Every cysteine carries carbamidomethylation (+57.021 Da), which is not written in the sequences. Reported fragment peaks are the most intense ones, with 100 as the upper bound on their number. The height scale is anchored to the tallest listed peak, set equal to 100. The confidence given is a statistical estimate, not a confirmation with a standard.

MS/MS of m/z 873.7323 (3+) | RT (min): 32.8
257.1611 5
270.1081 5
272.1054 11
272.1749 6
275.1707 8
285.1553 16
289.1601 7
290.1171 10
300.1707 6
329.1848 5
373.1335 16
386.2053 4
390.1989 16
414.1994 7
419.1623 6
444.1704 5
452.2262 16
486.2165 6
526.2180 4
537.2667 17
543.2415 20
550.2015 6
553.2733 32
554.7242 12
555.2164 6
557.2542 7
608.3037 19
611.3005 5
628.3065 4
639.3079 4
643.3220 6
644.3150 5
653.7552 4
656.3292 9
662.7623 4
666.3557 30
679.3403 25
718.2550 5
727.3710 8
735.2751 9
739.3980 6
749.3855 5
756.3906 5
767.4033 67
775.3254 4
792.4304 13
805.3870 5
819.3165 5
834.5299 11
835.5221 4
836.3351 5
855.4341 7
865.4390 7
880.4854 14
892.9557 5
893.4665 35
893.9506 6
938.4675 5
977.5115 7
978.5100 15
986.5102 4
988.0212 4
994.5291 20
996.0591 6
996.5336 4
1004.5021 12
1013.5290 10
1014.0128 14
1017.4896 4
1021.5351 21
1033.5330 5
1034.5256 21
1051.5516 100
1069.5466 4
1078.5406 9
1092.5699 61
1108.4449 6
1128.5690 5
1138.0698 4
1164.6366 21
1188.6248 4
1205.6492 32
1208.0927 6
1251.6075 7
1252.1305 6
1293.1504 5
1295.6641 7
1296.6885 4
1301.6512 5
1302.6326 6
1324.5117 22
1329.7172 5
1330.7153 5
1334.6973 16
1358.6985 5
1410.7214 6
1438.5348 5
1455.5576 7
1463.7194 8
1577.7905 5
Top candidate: MSAMENATSNATDMIGNLTLTYNR, probability 0.99
PTMs: none
Calculated monoisotopic mass: 2618.1775 Da
Precursor error: -0.9 ppm
Share of listed intensity explained: 41%
Cleavages seen: 16 of 23
Protein match: ATP synthase gamma chain (atpG, Q1CX34)
Position in protein: 250-273
Taxon: Myxococcus xanthus
Order not shown by the fragments: M1-A3, M4-E5, N6-A7, S9-A11, N23-R24
Explained peaks: 272.1054 is b3-H2O | 289.1601 is y2 | 290.1171 is b3 | 386.2053 is int GNLT | 419.1623 is int SAME | 452.2262 is y3 | 550.2015 is b5 | 553.2733 is y4 | 666.3557 is y5 | 718.2550 is b7-NH3 | 735.2751 is b7 | 749.3855 is y6-H2O | 756.3906 is y13²⁺ | 767.4033 is y6 | 836.3351 is b8 | 880.4854 is y7 | 977.5115 is y8-NH3 | 994.5291 is y8 | 1033.5330 is y9-H2O | 1034.5256 is y9-NH3 | 1051.5516 is y9 | 1108.4449 is b11 | 1164.6366 is y10 | 1295.6641 is y11 | 1324.5117 is b13 | 1410.7214 is y12 | 1438.5348 is b14-NH3 | 1455.5576 is b14
Likely co-fragmented peptide: AVNEEIAQTLAAFDQK (2+), giving 275.1707 is y2 | 285.1553 is b3 | 390.1989 is y3 | 414.1994 is b4 | 537.2667 is y4 | 543.2415 is b5 | 608.3037 is y5 | 656.3292 is b6 | 679.3403 is y6 | 893.4665 is y8 | 1021.5351 is y9 | 1069.5466 is b10 | 1092.5699 is y10 | 1205.6492 is y11 | 1334.6973 is y12 | 1358.6985 is b13

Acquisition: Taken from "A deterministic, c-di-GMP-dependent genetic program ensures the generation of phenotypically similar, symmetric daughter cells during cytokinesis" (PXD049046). The sample analysed here came from Myxococcus xanthus. The sample: material: cells; treatment: biotin 100 µM and cephalexin 35 µg/ml; time: 4 h; medium: 1% CTT liquid medium; extract: streptavidin enrichment of biotinylated proteins, on-bead tryptic digest. Proteolysis: trypsin. Peptides were fragmented with HCD and the spectra were recorded on Orbitrap Exploris 480.